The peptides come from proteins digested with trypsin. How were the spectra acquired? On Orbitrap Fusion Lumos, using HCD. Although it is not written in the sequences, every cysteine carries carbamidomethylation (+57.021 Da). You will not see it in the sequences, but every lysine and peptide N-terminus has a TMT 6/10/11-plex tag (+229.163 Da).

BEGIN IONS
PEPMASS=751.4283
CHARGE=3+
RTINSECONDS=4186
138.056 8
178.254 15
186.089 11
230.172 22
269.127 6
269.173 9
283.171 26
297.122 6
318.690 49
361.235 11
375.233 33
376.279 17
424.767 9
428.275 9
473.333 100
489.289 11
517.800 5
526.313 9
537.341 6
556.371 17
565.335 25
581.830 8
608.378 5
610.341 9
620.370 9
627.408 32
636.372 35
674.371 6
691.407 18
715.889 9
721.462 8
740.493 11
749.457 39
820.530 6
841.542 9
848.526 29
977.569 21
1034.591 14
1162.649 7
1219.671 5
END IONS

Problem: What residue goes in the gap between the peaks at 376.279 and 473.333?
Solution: A gap of 97.054 fits proline (P), residue mass 97.053.

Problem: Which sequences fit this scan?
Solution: PTHALVEGQGQTIAM(+15.99)PK
Est. probability: 99%

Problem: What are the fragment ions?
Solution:
473.33  y2
318.69  b4 2+
749.46  b5
636.37  b4
375.23  b5 2+
627.41  y4-CH4SO
848.53  b6
283.17  b3 2+
565.34  b3
230.17  tag ion
977.57  b7
691.41  y4
376.28  y1
556.37  y3-CH4SO
1034.59  b8
740.49  y5-CH4SO
489.29  b7 2+
186.09  internal-GQ
620.37  y3
428.28  b2
610.34  b10 2+
841.54  y6-CH4SO
424.77  b6 2+
715.89  b12-H2O 2+
721.46  a5
581.83  b9 2+
1162.65  b9
820.53  a6
537.34  a3
674.37  b11 2+
517.80  b8 2+
608.38  a4
1219.67  b10

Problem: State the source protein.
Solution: Fumarylacetoacetate (FAA) hydrolase (Dhaf_1979, B8FRA4), residues 33 to 49.

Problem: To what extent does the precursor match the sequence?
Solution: Against the calculated m/z of 751.4206, the error is +10.2 ppm.

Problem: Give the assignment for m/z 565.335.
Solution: m/z 565.335 = b3; the first 3 residues (PTH), charge 1+.